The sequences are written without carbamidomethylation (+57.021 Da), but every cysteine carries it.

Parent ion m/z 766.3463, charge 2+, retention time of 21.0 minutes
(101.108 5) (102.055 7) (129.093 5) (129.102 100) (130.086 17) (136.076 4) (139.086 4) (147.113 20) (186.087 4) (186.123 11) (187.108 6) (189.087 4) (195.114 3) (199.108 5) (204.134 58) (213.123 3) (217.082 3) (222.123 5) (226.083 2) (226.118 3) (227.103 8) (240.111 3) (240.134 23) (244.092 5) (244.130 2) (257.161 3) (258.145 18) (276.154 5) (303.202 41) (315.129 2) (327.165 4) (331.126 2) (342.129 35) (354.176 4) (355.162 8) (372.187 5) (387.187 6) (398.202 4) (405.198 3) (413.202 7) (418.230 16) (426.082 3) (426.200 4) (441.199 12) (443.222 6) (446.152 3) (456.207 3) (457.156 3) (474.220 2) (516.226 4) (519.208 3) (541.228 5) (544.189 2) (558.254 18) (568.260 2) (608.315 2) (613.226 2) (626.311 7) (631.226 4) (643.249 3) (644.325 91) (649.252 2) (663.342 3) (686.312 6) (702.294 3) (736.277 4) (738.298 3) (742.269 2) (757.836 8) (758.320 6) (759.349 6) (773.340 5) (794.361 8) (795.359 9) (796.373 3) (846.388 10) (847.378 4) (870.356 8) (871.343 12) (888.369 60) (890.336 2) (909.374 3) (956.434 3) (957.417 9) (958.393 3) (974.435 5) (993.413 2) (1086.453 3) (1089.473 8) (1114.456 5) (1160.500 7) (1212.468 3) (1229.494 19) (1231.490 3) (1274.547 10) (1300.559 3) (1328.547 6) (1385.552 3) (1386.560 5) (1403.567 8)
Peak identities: y_1 (147.113), y_2 (204.134), y_3 (303.202), y_4 (418.230), y_6 (644.325), y_7 (759.349), y_8 (846.388), y_9 (974.435), y_10 (1089.473), y_11 (1160.500), y_12 (1274.547), y_13 (1403.567), y_13++ (702.294), b_2 (258.145), b_3 (372.187), b_4 (443.222), b_5 (558.254), b_6 (686.312), b_7 (773.340), b_8 (888.369), b_10 (1114.456), b_11 (1229.494), b_12 (1328.547), y_1-H2O (129.102), y_1-NH3 (130.086), y_2-H2O (186.123), y_2-NH3 (187.108), y_6-H2O (626.311), y_9-H2O (956.434), y_9-NH3 (957.417), y_13-NH3 (1386.560), b_2-H2O (240.134), b_3-H2O (354.176), b_3-NH3 (355.162), b_4-NH3 (426.200), b_5-NH3 (541.228), b_8-H2O (870.356), b_8-NH3 (871.343), b_11-NH3 (1212.468), a_1 (101.108), a_12 (1300.559), prec-NH3++ (757.836), int NA (186.087), int PE-CO (199.108), int EN-H2O (226.083), int PE (227.103), int EN (244.092), int ENA (315.129), int DQS (331.126), int DPE (342.129), int PEDV (441.199), int DQSD (446.152), int DPED (457.156), imm. E (102.055)
Sequence: KENADQSDPEDVGK [firm]
Modifications: none; Elemental formula: C61H98N18O28; Precursor mass error: -1.1 ppm; Matched intensity: 82%; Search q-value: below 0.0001; Source protein: Tudor domain-containing protein 1 (TDRD1, Q9BXT4); Protein positions: 456-469; Species: Homo sapiens

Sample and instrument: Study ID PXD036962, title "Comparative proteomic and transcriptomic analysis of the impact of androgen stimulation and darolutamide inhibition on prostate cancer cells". The specimen is from Homo sapiens. Sample conditions: strain: VCaP; material: prostate cancer cell line. Proteins were subjected to digestion with trypsin. Instrument used: Q Exactive Plus. Fragmentation used: HCD.